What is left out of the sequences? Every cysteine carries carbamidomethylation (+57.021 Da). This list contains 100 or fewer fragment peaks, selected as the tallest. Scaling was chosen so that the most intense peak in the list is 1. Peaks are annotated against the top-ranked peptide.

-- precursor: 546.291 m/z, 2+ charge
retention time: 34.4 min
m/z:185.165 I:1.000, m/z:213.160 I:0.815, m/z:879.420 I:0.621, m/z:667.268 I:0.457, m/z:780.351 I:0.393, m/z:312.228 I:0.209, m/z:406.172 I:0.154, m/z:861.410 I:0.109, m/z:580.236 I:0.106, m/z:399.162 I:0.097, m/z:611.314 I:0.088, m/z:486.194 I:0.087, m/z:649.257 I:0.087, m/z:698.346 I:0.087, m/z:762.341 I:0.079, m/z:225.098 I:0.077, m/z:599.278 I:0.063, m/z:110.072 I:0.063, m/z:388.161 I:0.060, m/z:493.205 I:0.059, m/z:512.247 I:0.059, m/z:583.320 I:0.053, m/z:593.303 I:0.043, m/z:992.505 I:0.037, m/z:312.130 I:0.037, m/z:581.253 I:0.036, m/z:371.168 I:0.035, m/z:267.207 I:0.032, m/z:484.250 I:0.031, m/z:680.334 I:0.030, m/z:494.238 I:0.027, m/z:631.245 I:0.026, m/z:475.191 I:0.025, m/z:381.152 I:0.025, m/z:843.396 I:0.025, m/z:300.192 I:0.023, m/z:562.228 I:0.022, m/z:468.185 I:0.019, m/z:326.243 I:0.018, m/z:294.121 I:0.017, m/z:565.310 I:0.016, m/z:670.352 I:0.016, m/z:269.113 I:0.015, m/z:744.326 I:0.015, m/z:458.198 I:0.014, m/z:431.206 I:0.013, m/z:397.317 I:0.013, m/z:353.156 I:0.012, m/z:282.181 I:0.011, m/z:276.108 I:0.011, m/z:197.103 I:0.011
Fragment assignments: 269.11 is y2 +SY | 406.17 is y3 +H | 493.21 is y4 +S | 580.24 is y5 +S | 667.27 is y6 +S | 780.35 is y7 +L | 879.42 is y8 +V | 992.51 is y9 +I | 213.16 is b2 +VI | 312.23 is b3 +V | 388.16 is y3-H2O | 475.19 is y4-H2O | 562.23 is y5-H2O | 649.26 is y6-H2O | 762.34 is y7-H2O | 861.41 is y8-H2O | 431.21 is y8-H2O++ | 185.17 is a2 | 197.10 is int. SH-CO | 225.10 is int. SH | 282.18 is int. VLS-H2O | 294.12 is int. SSH-H2O | 300.19 is int. VLS | 312.13 is int. SSH | 326.24 is int. IVL | 399.16 is int. SSSH | 110.07 is immonium H
Suggested sequence: VIVLSSSHSY, high, 99%
Molecular formula: C49H78N12O16
Explained intensity: 84%
Protein: Proteasome assembly chaperone 2 (PSMG2, Q969U7)
Residues: 118-127

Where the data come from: Origin (species): Homo sapiens. Fragmentation was carried out by HCD.